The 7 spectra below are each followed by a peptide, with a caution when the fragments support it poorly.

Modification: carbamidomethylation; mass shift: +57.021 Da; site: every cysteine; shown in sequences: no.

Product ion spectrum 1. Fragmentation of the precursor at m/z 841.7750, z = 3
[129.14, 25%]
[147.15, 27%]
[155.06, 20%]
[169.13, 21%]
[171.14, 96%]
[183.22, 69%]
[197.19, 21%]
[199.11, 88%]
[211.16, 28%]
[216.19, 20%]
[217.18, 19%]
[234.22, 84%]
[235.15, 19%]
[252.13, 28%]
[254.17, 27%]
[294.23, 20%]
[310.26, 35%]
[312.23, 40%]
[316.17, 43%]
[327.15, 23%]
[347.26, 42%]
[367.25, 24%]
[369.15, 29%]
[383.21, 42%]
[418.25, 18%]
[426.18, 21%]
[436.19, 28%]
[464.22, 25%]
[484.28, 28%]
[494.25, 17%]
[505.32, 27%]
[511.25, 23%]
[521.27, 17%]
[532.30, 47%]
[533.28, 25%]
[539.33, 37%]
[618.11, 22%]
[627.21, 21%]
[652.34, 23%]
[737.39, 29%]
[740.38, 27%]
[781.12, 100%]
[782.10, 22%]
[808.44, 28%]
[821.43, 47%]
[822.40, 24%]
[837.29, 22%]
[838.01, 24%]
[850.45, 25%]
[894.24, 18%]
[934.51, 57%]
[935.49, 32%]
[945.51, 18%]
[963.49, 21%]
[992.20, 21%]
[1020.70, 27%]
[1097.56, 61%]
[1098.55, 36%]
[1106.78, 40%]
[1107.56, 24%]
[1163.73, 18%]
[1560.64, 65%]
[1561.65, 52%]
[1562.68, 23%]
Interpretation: GQAWKVVLGIFQTMNLTSLCEK
Est. probability: 0.60
Matched peaks: {"y1-H2O or b3^2": 129.14, "y1": 147.15, "b2-NH3": 169.13, "y6^2": 369.15, "y3-H2O": 418.25, "b4-NH3 or y7^2": 426.18, "y3": 436.19, "b6-H2O": 652.34, "y6": 737.39, "y14^2": 821.43, "b15^2": 837.29, "y7": 850.45, "b16^2": 894.24}

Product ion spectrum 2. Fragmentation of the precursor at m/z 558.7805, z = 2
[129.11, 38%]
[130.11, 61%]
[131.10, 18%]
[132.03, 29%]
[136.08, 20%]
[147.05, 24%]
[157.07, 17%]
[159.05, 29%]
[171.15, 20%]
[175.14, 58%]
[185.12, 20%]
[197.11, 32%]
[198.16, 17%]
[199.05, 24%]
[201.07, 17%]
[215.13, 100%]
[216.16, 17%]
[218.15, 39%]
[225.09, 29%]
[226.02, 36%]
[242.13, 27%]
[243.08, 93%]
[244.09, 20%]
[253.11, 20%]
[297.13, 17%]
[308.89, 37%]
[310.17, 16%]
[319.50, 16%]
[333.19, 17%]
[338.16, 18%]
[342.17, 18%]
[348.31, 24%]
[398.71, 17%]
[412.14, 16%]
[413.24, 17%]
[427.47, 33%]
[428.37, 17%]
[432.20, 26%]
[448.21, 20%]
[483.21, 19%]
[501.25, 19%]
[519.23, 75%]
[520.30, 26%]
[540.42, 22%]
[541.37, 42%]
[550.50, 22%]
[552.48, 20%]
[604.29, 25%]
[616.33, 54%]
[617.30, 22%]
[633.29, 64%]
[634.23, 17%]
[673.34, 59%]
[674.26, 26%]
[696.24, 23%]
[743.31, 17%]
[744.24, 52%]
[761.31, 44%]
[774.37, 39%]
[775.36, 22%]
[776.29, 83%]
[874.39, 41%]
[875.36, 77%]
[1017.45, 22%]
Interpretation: ELLQNADDAK
Est. probability: 0.99
Modified residues: none | Order not shown by the fragments: E1-L2
Matched peaks: {"y1-H2O": 129.11, "y1-NH3": 130.11, "y1": 147.05, "y2-NH3": 201.07, "a2": 215.13, "y2": 218.15, "b2-H2O": 225.09, "b2": 243.08, "y3": 333.19, "b3-H2O": 338.16, "y4": 448.21, "y5-H2O": 501.25, "y5": 519.23, "y5 iso1": 520.30, "y6": 633.29, "y6 iso1": 634.23, "y7-H2O": 743.31, "y7": 761.31, "y8": 874.39}

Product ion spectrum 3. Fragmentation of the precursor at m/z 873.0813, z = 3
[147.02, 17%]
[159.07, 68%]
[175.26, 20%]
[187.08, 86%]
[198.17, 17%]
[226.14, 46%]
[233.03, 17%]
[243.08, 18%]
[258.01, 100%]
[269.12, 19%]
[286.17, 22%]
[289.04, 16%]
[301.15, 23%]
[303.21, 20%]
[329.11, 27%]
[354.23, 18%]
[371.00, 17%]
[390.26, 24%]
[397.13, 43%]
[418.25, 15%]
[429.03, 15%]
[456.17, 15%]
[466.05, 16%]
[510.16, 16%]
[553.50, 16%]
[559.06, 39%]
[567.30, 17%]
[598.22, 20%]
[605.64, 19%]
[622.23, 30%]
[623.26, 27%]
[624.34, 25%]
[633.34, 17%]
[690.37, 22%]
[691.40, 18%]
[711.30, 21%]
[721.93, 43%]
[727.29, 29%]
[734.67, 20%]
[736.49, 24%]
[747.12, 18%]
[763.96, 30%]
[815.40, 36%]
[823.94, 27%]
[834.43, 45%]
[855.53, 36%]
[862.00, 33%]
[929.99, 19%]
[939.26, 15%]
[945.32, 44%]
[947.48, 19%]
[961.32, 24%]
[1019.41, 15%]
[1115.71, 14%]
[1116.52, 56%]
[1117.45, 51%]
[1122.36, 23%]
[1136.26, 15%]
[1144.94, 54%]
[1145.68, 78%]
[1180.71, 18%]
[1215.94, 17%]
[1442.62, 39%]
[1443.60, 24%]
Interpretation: SVAAPGNQPQPQPQQQSPEDDDRK
Est. probability: 0.90
Modified residues: none | Order not shown by the fragments: S1-V2, P5-Q10, P11-Q12, P13-Q16, S17-D21
Matched peaks: {"y1": 147.02, "a2": 159.07, "b2": 187.08, "b3": 258.01, "y2-NH3": 286.17, "a4": 301.15, "y2": 303.21, "b4": 329.11, "y3": 418.25, "y12^2": 721.93, "y20^3": 763.96, "y14^2": 834.43, "y8": 961.32, "a11": 1019.41, "y20^2": 1144.94, "y21^2": 1180.71, "y22^2": 1215.94, "y12": 1442.62, "y12 iso1": 1443.60}

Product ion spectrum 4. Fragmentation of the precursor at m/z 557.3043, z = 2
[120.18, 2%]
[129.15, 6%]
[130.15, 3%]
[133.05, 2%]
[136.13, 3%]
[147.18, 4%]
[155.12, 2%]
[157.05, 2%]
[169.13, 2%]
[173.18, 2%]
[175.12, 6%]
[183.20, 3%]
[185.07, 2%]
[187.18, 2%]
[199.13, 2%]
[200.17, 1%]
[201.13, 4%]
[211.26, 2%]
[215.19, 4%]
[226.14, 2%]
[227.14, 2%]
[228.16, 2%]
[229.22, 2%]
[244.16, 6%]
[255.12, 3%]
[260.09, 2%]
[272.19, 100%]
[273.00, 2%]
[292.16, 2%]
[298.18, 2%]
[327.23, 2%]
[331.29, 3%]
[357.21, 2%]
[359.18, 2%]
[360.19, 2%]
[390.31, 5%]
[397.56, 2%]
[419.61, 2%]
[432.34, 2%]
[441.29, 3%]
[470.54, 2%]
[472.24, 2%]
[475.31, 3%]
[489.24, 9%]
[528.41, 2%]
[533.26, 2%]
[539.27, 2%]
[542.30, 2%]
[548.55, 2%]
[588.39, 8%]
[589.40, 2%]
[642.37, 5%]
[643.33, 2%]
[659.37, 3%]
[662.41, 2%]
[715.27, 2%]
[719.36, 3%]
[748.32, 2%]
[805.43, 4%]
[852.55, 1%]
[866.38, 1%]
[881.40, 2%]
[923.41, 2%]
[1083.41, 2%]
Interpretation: GTLKAGEGAGPR
Est. probability: 0.35
Not ruled out: QVVNFGPGPAK (0.05)
Matched peaks (first sequence): {"y1-H2O": 157.05, "y1": 175.12, "a3": 244.16, "y2 or b3": 272.19, "b6": 528.41, "p-H2O^2": 548.55}

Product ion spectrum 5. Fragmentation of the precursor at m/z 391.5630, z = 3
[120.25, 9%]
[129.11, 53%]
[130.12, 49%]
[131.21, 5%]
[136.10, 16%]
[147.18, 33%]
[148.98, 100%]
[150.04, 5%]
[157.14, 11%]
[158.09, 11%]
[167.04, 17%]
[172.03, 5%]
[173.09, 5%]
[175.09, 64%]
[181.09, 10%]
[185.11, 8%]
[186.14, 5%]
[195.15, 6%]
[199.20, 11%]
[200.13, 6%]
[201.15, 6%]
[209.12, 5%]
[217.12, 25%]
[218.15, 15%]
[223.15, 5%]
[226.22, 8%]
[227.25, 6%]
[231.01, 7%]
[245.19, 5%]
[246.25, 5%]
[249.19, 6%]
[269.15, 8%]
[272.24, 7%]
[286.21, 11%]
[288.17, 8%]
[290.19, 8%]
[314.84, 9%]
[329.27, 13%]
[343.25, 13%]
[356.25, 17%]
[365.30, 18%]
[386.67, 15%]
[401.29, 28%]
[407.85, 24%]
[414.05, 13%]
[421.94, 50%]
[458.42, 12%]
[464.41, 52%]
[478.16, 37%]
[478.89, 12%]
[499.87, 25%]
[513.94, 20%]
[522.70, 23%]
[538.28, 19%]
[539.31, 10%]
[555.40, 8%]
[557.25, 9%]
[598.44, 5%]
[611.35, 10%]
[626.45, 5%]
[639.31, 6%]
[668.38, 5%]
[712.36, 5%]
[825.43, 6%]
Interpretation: ERDARTLLAK
Est. probability: 0.99
Modified residues: none | Order not shown by the fragments: A4-R5
Matched peaks: {"y1-H2O": 129.11, "y1": 147.18, "b2-NH3": 269.15, "b2": 286.21, "b5^2": 314.84, "b6-H2O^2": 356.25, "b6^2": 365.30, "y7^2": 386.67, "b3": 401.29, "b7^2": 421.94, "b8^2": 478.16, "y9^2": 522.70, "b6-NH3": 712.36, "b7-NH3": 825.43}

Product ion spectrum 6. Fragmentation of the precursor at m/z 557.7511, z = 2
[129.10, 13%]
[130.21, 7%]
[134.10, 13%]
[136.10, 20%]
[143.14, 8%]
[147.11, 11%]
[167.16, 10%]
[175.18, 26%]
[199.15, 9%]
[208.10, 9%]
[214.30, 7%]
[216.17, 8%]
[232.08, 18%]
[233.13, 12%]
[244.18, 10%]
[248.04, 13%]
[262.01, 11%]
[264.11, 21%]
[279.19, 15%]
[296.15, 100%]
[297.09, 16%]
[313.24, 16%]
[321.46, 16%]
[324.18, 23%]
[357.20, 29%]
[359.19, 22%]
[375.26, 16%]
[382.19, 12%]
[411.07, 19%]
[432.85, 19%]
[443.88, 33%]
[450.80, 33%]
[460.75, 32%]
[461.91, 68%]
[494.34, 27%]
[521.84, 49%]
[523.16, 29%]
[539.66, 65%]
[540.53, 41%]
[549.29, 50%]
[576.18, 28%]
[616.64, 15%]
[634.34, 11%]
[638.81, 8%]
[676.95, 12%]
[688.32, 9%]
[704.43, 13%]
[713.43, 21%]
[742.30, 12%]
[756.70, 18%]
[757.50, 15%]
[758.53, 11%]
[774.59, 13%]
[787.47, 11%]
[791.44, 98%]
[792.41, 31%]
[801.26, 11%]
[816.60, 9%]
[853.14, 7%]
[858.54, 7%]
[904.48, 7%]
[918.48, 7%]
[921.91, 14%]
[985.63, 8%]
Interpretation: CYSQNSSLR
Est. probability: 0.80
Matched peaks: {"Y immonium": 136.10, "y1": 175.18, "a2": 296.15, "b2": 324.18, "y3-H2O": 357.20, "y3": 375.26, "b3": 411.07, "y5": 576.18, "y6": 704.43, "y7": 791.44, "y7 iso1": 792.41}

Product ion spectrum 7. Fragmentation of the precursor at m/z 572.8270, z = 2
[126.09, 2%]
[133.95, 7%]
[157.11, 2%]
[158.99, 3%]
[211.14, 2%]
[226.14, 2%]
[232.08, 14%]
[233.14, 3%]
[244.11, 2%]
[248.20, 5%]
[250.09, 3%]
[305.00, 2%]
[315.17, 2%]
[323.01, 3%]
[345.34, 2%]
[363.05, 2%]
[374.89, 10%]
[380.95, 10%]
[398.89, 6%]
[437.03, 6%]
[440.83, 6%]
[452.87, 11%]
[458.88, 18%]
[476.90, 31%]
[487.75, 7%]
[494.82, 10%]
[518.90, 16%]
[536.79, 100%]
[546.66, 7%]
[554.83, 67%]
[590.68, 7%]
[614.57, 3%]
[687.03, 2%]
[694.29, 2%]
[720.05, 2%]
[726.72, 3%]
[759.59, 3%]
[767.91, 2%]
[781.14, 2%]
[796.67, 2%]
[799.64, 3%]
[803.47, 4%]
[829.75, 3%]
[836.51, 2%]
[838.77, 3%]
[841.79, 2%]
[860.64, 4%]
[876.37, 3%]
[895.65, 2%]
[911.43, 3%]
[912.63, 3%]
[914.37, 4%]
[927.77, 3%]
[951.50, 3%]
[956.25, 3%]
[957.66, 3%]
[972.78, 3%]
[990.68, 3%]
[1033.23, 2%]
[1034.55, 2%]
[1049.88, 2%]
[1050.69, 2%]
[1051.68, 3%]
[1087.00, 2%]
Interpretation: no peptide assigned

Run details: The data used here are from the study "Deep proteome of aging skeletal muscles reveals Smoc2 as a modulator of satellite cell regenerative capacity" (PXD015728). Sample source (organism): Homo sapiens. Digestion protease: trypsin. Instrument of acquisition: Orbitrap Fusion Lumos. Expect fragment mass errors of up to 0.5 m/z.